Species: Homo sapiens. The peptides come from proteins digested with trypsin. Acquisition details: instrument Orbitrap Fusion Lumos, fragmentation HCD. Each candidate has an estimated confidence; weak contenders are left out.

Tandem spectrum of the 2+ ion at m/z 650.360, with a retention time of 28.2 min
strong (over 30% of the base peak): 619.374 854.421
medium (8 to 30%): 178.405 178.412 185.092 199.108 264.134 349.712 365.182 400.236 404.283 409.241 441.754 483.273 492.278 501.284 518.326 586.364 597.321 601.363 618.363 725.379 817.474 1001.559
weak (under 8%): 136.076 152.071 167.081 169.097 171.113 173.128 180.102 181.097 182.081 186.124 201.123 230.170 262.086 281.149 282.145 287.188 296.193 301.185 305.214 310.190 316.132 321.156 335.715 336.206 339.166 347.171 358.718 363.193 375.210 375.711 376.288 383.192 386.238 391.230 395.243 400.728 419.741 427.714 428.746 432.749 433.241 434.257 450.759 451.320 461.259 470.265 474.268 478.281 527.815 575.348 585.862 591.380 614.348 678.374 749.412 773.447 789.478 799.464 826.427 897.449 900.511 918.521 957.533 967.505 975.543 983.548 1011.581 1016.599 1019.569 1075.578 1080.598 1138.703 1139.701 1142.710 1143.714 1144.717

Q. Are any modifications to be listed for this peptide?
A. Yes, it carries a TMTpro tag on the N-terminus.

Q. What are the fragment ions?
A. {"y1": 182.081, "y2": 281.149, "b1": 404.283, "b2": 518.326, "b3": 619.374, "b5": 817.474, "b6": 918.521, "b7": 1019.569, "b3-H2O": 601.363, "b5-H2O": 799.464, "b6-H2O": 900.511, "b7-H2O": 1001.559, "a1": 376.288, "a3": 591.380, "a5": 789.478, "imm(Y)": 136.076, "whole tag": 305.214}

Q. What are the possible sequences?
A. [TMTpro]-VNTPTTTVY, confident, 99%

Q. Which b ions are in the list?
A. b1, b2, b3, b5, b6 and b7.

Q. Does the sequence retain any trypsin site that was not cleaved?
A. The peptide contains none.

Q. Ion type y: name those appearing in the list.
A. y1 and y2.

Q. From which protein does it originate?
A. Threonine--tRNA ligase 1, cytoplasmic (TARS1, P26639), residues 244 to 252.